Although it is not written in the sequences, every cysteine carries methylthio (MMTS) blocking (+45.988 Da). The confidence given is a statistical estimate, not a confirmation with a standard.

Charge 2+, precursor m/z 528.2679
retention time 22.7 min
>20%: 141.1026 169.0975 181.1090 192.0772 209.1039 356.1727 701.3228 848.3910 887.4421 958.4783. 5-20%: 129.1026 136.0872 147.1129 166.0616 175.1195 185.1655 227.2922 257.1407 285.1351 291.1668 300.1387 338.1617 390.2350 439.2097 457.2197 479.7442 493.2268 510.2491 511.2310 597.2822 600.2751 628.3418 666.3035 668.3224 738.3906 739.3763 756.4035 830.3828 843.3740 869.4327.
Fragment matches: 169.0975 b2, 141.1026 a2, 887.4421 y8, 958.4783 y9, 628.3418 y6, 291.1668 y3, 756.4035 y7, 390.2350 y4, 511.2310 b5-H2O, 666.3035 b6, 147.1129 y1, 479.7442 y9²⁺, 739.3763 y7-NH3, 129.1026 y1-H2O, 300.1387 b3, 738.3906 y7-H2O, 869.4327 y8-H2O
Peptide: PAMQTHVGSK
Reliability: confident
Runners-up: n/a
Chemical formula: C44H74N14O14S; Precursor mass error: -1.6 ppm; Intensity explained: 41%; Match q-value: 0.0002; Observed mass: 1054.521 Da; Order not fixed by the main ion series: T5-H6, G8-S9

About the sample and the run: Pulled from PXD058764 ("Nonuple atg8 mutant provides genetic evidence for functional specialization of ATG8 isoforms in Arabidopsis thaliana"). The sample was sourced from Arabidopsis thaliana. Cleavage enzyme: trypsin. Instrument and fragmentation method: Orbitrap Exploris 480, HCD.